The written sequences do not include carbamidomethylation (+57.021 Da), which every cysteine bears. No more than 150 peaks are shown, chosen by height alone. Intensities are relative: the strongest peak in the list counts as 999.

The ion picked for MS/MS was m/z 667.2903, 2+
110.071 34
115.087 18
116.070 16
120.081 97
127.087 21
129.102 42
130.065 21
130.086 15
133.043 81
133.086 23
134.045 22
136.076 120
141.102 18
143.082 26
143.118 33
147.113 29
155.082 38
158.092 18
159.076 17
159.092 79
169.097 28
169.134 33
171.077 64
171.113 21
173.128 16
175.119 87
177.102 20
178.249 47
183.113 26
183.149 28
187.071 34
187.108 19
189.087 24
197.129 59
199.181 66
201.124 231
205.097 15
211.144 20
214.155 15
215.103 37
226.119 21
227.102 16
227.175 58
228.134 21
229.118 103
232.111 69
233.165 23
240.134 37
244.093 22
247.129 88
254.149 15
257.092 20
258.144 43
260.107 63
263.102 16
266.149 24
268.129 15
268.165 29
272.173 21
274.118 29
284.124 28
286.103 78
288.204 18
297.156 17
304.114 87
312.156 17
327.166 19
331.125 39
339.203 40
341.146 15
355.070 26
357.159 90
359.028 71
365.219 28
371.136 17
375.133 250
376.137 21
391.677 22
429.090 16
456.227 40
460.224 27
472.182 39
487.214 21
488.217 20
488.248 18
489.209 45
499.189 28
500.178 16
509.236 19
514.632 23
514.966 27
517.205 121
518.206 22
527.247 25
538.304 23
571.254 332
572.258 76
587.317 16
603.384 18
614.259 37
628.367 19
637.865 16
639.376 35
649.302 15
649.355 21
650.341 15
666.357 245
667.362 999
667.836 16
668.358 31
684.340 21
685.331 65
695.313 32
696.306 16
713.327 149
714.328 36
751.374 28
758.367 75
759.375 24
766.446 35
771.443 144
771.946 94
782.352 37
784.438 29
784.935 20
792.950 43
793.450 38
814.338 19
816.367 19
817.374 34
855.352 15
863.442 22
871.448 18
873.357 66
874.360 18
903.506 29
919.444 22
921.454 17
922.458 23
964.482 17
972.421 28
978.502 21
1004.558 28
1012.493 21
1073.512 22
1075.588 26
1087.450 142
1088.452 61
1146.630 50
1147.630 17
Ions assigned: 713.327 -> b7; 1087.450 -> b10; 517.205 -> b5; 229.118 -> y2-H2O; 247.129 -> y2; 133.043 -> Imm-C(cam); 159.092 -> Imm-W; 873.357 -> b8; 685.331 -> a7; 1088.452 -> b10 iso1; 489.209 -> a5; 614.259 -> b6; 714.328 -> b7 iso1; 817.374 -> y7; 695.313 -> b7-H2O; 274.118 -> b2; 499.189 -> b5-H2O; 972.421 -> b9; 518.206 -> b5 iso1; 134.045 -> y1; 874.360 -> b8 iso1; 855.352 -> b8-H2O
Match: WSGGEPVCVDID
Reliability: 99%
PTMs: only the fixed ones | Molecular formula: C57H84N14O21S | Mass error: +0.3 ppm | Protein's organism: Homo sapiens | Cleavage: one end was not made by the enzyme | Order not shown by the fragments: W1-S2, G3-E5

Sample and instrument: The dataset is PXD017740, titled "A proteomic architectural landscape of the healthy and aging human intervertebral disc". The origin of the sample is Homo sapiens. Spatial proteomics of human lumbar intervertebral discs from a young and an aged cadaver, sampling 11 locations (outer and inner annulus fibrosus, nucleus pulposus and transition zone) across three disc levels to build a reference proteome and describe age-related changes. The sample: material: intervertebral disc; extract: 4M guanidine hydrochloride extract, tryptic peptides; fraction: high pH reversed-phase fraction 2. Digested with trypsin. The fragmentation method was HCD, and the measurements were made on Orbitrap Fusion Lumos.